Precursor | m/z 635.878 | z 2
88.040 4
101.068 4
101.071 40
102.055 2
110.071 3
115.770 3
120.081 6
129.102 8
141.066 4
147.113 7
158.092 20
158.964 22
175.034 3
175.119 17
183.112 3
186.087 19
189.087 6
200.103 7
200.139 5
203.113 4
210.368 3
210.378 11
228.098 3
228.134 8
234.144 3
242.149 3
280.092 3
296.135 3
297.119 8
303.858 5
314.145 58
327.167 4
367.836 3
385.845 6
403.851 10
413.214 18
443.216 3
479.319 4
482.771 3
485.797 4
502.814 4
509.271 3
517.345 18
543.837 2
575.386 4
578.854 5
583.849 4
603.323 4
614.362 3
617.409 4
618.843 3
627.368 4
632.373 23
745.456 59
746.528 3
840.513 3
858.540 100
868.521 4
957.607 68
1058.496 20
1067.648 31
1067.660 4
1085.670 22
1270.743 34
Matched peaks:
175.119: y1
517.345: y4
632.373: y5
745.456: y6
858.540: y7
957.607: y8
1085.670: y9
578.854: y10++
186.087: b2
314.145: b3
413.214: b4
614.362: y5-H2O
1067.660: y9-H2O
296.135: b3-H2O
297.119: b3-NH3
509.271: b5-NH3
158.092: a2
627.368: prec-NH3++
1270.743: prec
200.103: AQ internal
200.139: QV-CO internal
228.134: QV internal
88.040: immonium D
101.071: immonium Q
Best hit: NAQVIIDTLKR
Reliability: almost certain, 99%
Close rivals: n/a
Modified residues: none
Formula: C55H99N17O17
Calculated mass: 1269.7405 Da
Matched intensity: 71%
Cleavages seen: 8 of 10
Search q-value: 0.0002
Source protein: Putative ferritin, Dps family protein (dps2, A0A060HLA0)
Location: 12-22

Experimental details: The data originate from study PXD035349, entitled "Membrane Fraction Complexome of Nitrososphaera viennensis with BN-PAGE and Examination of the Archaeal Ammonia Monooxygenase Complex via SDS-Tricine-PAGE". Organism(s): Nitrososphaera viennensis EN76. Membrane fractions were isolated by ultracentrifugation, solubilised with DDM and separated by 3-12% BN-PAGE or 15% SDS-Tricine-PAGE. Gel bands were reduced, alkylated and digested with trypsin, chymotrypsin or GluC, then desalted on C18 StageTips. Analysis by nanoLC-MS/MS on a Q Exactive HF-X with HCD. Recorded for this sample: strain: EN76; material: membrane fraction; medium: freshwater medium with ammonium chloride and pyruvate; setting: continuous bioreactor culture; extract: n-dodecyl-beta-D-maltoside solubilised membrane proteins, gel bands. Digestion protease: trypsin. Fragments with a clear isotope pattern were recalculated as singly charged ions.